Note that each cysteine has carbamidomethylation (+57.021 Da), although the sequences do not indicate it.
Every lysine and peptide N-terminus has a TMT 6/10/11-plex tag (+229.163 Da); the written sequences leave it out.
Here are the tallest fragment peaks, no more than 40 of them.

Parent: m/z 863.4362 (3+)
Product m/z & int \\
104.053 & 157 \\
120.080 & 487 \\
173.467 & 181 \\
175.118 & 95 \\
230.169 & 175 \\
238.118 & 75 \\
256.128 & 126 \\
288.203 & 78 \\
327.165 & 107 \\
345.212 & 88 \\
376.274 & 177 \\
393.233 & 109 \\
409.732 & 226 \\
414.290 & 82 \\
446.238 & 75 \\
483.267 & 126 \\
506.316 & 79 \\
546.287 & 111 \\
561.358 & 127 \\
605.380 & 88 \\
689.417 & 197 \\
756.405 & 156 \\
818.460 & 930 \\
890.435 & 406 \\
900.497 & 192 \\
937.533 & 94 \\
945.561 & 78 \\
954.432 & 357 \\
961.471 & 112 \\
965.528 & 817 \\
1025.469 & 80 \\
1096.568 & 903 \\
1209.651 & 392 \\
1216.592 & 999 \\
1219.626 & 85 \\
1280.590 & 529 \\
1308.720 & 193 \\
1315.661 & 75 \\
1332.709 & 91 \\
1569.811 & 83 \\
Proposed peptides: {"LAFQEFMIVPSAAPTFSEAM[Oxidation]R": 0.99}
Modifications: oxidation on M20
Chemical formula: C115[13C]4H183N26[15N]O33S2
Calculated mass: 2587.3018 Da
Explained intensity: 79%
Backbone bonds with an ion: 11 of 20
From protein: Enolase (CTHT_0067300, G0SGR6)
Organism: Chaetomium thermophilum
Peak labels: 104.05 -> imm M, 120.08 -> imm F, 175.12 -> y1, 230.17 -> tag ion, 238.12 -> int PSA-H2O, 256.13 -> int PSA, 327.17 -> int PSAA, 414.29 -> b2, 561.36 -> b3, 689.42 -> b4, 818.46 -> b5, 890.44 -> y8-CH4SO, 937.53 -> a6, 954.43 -> y8, 961.47 -> y9-CH4SO, 965.53 -> b6, 1025.47 -> y9, 1096.57 -> b7, 1209.65 -> b8, 1216.59 -> y12-CH4SO, 1280.59 -> y12, 1308.72 -> b9, 1315.66 -> y13-CH4SO

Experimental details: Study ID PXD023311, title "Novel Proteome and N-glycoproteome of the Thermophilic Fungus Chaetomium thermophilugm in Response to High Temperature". The sample under study is from Thermochaetoides thermophila. Conditions of this sample: strain: CGMCC 3.17990; material: mycelium; medium: CCM medium; time: 3 days growth; temperature: 30, 50 and 55 °C mixed in one TMT set; fraction: 1. Peptides were produced with trypsin as the protease. Spectra were acquired by HCD fragmentation; the instrument was Q Exactive Plus.